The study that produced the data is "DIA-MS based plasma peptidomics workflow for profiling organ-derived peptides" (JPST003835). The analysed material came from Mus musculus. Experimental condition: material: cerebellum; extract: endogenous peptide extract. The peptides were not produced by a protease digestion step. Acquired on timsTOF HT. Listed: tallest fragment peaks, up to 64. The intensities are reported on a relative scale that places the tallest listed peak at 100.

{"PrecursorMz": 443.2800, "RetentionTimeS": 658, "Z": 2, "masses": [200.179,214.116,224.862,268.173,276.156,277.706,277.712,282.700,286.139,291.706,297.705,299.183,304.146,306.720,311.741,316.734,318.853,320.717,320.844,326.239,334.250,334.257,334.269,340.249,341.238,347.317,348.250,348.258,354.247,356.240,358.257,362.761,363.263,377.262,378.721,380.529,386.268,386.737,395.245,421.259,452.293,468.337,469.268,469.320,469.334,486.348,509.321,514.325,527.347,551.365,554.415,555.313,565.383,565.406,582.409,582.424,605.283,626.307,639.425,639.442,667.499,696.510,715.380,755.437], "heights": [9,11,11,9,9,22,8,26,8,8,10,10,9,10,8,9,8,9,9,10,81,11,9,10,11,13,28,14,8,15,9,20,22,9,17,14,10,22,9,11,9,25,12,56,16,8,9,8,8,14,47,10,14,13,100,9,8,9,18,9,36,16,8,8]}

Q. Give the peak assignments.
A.
- 282.70: b5-H2O++
- 286.14: y3-H2O
- 291.71: b5++
- 304.15: y3
- 348.25: b6++
- 356.24: ARK internal
- 386.74: y7++
- 452.29: b4-NH3
- 469.32: b4
- 554.42: a5
- 565.38: b5-NH3
- 582.41: b5
- 755.44: y7-NH3

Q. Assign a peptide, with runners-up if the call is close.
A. LARKLIGD
Reliability: 85%

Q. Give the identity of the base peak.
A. Peak at m/z 582.409, assigned b5: the first 5 residues (LARKL), charge 1+.

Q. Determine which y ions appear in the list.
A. y3 and y7.

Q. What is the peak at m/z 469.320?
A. m/z 469.320 = b4; the first 4 residues (LARK), charge 1+.

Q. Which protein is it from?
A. GTP-binding nuclear protein Ran, testis-specific isoform (Rasl2-9, Q61820), residues 164 to 171 (not unique: other genes encoding it, 1).